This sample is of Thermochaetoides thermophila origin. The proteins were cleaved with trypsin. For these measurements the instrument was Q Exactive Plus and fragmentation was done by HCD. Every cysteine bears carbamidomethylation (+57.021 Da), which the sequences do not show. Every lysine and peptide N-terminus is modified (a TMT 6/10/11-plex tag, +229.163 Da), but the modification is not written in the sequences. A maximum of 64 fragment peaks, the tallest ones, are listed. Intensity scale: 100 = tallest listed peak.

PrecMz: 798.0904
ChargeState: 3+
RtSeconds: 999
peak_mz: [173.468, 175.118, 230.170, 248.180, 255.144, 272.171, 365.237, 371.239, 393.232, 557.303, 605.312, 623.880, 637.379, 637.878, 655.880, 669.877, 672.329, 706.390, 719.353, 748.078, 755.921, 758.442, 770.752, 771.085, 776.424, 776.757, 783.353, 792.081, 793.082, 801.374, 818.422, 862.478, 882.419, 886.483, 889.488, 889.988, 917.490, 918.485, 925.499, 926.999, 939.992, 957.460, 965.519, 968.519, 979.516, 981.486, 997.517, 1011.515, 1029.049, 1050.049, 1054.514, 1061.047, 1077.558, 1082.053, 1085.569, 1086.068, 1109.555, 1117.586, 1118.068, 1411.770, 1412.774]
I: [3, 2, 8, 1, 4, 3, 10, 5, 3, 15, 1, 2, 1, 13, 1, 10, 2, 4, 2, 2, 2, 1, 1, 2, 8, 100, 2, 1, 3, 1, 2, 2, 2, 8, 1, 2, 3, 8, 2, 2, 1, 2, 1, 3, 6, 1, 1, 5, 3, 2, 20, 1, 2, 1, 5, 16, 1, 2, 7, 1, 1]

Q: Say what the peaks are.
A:
y1	175.118
intact tag	230.170
y2-17	255.144
y2	272.171
a1	365.237
y3	371.239
b1	393.232
y5	557.303
b3-64	605.312
b7^2	669.877
y6	672.329
y11^2	706.390
b4-64	719.353
y12^2	755.921
precursor-64^3	776.757
b4	783.353
precursor-18^3	792.081
y7	801.374
b5-64	818.422
y14^2	862.478
b5	882.419
b6-64	917.490
b12^2	918.485
y15^2	926.999
y9	957.460
b6	981.486
b14^2	1011.515
y10	1054.514
b15^2	1061.047
y11	1411.770
y11 M+1	1412.774

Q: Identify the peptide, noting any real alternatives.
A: YM(ox)ENVVKPGVEDGEVPR
Conf.: confident, 99%

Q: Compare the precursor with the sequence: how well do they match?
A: With a calculated m/z of 798.0909, the error comes to -0.7 ppm.

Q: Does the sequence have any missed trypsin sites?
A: Missed sites: 0.